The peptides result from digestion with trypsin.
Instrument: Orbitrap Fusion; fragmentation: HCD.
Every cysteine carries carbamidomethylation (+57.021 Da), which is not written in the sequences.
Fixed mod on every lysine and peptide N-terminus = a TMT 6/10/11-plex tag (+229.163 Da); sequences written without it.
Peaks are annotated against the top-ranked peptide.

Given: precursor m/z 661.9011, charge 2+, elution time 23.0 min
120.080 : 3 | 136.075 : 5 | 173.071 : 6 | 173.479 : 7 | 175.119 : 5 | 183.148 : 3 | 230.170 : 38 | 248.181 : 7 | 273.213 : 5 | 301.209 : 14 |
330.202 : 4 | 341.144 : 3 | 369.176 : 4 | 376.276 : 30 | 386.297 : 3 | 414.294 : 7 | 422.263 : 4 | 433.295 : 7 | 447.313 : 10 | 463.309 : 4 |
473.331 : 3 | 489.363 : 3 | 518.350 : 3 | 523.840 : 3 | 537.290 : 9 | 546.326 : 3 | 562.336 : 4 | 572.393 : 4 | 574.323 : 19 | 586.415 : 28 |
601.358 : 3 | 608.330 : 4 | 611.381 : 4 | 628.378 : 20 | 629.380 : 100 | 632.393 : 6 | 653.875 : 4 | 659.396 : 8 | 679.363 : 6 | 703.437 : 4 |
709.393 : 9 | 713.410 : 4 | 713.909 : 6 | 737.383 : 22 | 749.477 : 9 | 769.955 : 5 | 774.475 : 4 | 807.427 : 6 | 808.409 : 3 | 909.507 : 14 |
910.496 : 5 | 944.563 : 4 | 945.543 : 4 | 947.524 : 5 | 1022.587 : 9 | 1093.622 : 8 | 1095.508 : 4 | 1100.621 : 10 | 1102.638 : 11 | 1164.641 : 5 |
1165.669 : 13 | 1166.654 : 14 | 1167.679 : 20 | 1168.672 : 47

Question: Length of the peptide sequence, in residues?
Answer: A total of 7 residues.

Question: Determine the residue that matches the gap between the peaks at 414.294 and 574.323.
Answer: A difference of 160.029 is observed; it matches cysteine (C) with carbamidomethylation, residue mass 160.031.

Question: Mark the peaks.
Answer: {"376.276": "y1", "489.363": "y2", "586.415": "y3", "749.477": "y4", "909.507": "y5", "1022.587": "y6", "301.209": "b1", "414.294": "b2", "574.323": "b3", "737.383": "b4", "947.524": "b6", "273.213": "a1", "386.297": "a2", "546.326": "a3", "709.393": "a4", "136.075": "immonium Y", "230.170": "whole tag"}

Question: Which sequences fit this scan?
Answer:
1. ALCYPIK, probability 99%

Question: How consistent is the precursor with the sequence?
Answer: Calculation gives m/z 661.8990, hence an error of +3.2 ppm.

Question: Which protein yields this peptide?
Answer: RuBisCO large subunit-binding protein subunit beta-1 (Q42693), residues 332 to 338; it is shared, with other genes numbering 2.